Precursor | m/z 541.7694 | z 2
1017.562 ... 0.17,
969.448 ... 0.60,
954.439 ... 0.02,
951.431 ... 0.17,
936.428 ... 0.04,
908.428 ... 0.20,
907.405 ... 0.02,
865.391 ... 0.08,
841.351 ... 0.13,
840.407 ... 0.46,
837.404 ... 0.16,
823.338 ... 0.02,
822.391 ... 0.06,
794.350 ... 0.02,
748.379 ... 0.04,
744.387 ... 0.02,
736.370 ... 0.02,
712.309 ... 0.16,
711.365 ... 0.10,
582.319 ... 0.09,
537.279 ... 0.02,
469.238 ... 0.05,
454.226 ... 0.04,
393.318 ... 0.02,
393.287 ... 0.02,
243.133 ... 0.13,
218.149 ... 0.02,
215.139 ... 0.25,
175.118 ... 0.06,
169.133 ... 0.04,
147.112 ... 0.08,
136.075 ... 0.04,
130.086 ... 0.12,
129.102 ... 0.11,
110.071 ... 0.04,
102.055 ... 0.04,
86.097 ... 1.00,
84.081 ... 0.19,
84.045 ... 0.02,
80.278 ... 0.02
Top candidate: no peptide assigned

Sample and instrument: The sample is from Schistosoma mansoni. Proteins were subjected to digestion with trypsin. Data were collected on Q Exactive HF.